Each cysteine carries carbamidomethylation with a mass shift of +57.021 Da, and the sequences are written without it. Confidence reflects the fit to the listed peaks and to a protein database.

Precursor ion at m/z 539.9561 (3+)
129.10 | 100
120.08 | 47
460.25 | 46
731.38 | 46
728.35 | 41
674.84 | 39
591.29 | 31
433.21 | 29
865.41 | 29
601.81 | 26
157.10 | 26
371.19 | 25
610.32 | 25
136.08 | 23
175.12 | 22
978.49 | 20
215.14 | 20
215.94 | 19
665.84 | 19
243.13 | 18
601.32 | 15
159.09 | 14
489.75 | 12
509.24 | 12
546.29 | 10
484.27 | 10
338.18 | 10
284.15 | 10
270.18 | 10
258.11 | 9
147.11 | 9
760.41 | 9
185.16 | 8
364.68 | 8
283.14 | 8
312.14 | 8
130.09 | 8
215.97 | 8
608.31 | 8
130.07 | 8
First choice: GVLEQIIHHMPTSR
Confidence in the match: 99%
Next best: n/a
Mods: none
Monoisotopic mass: 1616.8457 Da
Error: +0.5 ppm
Intensity explained: 75%
Cleavages seen: 10 of 13
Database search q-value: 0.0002
Order not fixed by the main ion series: G1-V2, P11-S13
Assignments:
mz,ion
129.10,a2
157.10,b2
175.12,y1
215.14,int. LE-CO
243.13,int. LE
258.11,int. EQ
270.18,b3
364.68,y6++
371.19,int. LEQ
433.21,y7++
460.25,y4
484.27,int. LEQI
489.75,y8++
546.29,y9++
591.29,y5
601.32,y10-H2O++
601.81,y10-NH3++
610.32,y10++
665.84,y11-H2O++
674.84,y11++
728.35,y6
731.38,y12++
865.41,y7
978.49,y8

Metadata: The digesting enzyme was trypsin. Instrument used: Q Exactive HF-X. Fragmentation used: HCD.